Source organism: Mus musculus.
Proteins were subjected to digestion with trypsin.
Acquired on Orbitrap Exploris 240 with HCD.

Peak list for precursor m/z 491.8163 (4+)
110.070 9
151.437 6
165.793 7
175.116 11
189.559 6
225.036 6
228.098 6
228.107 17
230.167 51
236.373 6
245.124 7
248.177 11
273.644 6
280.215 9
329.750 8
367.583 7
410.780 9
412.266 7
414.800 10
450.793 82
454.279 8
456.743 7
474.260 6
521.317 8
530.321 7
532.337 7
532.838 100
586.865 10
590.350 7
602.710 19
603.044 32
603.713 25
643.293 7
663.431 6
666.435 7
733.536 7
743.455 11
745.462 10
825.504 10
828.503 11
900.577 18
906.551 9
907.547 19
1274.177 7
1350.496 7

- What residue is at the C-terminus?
  Lysine, K.

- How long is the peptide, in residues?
  Number of residues: 9.

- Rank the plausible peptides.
  (tmt)-K(tmt)VVDPFSK(tmt)K(tmt)
Conf.: almost certain, 99%
Runners-up: n/a

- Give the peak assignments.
  532.84 (y5(2+)) | 450.79 (b4(2+)) | 230.17 (intact tag) | 900.58 (b4) | 410.78 (y3(2+)) | 590.35 (y6(2+))

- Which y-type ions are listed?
  y3, y5 and y6.